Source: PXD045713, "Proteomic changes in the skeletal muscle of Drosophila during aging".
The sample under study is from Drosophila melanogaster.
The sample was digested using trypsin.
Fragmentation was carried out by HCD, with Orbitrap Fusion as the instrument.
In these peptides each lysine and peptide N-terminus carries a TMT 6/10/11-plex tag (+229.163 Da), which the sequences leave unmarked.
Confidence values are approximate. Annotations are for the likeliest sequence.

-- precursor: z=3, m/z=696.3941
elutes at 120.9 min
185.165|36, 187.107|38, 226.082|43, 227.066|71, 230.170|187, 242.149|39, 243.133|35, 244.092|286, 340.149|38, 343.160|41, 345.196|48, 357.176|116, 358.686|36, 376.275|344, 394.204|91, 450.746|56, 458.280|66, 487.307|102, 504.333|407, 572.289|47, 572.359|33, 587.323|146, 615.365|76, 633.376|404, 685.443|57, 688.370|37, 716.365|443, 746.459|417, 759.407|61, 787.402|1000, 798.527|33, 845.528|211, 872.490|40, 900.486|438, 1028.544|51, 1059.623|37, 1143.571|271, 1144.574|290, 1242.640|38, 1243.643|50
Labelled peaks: 376.28 y1 +K; 504.33 y2 +Q; 633.38 y3 +E; 746.46 y4 +L; 845.53 y5 +V; 1059.62 y7 +DV; 345.20 b1 +D; 458.28 b2 +I; 587.32 b3 +E; 716.37 b4 +E; 787.40 b5 +A; 900.49 b6 +I; 1028.54 b7 +Q; 1143.57 b8 +D; 1242.64 b9 +V; 487.31 y2-17; 615.37 y3-18; 688.37 a4; 759.41 a5; 872.49 a6; 242.15 internal IQ; 243.13 internal IE; 244.09 internal QD; 343.16 internal QDV; 357.18 internal IQD; 230.17 intact tag; 1144.57 b8 13C; 1243.64 b9 13C
Proposed peptide: DIEEAIQDVVLEQK
Confidence in the match: near certain
Other possibilities: n/a
Modified residues: only the fixed ones | Elemental formula: C86[13C]8H157N19[15N]2O31 | Matched intensity: 91% | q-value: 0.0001 | Measured neutral mass: 2086.160 Da | Order taken from the database: none